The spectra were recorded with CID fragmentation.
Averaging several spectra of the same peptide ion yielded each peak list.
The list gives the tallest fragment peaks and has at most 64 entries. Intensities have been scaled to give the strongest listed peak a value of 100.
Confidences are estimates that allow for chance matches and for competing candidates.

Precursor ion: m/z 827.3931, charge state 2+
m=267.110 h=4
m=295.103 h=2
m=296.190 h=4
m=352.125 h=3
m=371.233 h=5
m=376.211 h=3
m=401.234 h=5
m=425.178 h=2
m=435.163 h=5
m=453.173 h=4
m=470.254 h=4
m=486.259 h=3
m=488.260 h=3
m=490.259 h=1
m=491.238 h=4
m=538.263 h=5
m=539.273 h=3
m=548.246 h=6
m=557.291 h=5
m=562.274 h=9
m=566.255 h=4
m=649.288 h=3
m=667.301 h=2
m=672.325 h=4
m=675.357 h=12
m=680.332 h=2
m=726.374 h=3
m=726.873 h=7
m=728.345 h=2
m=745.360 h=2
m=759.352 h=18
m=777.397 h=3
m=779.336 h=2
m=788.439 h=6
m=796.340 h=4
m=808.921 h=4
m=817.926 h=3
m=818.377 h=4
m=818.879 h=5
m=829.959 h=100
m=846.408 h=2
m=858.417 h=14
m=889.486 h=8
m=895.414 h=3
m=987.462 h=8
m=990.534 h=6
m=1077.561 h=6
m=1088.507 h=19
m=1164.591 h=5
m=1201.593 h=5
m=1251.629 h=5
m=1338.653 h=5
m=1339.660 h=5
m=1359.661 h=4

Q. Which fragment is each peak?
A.
371.233: y3 +PVR
486.259: y4 +D
557.291: y5 +A
672.325: y6 +D
759.352: y7 +S
858.417: y8 +V
987.462: y9 +E
1088.507: y10 +T
1201.593: y11 +I
1359.661: y13 +GT
680.332: y13^2+
295.103: b2 +YM
352.125: b3 +G
453.173: b4 +T
566.255: b5 +I
667.301: b6 +T
796.340: b7 +E
895.414: b8 +V
435.163: b4-18
548.246: b5-18
649.288: b6-18
267.110: a2
425.178: a4
538.263: a5
818.377: parent-18^2+
818.879: parent-17^2+
539.273: a5 13C

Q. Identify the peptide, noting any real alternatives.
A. YMGTITEVSDADPVR
How sure: high, 99%

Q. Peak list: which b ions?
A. b2, b3, b4, b5, b6, b7 and b8.

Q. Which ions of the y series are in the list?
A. y3, y4, y5, y6, y7, y8, y9, y10, y11 and y13.

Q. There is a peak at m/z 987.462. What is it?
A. m/z 987.462 is identified as y9, representing the last 9 residues (EVSDADPVR), charge 1+.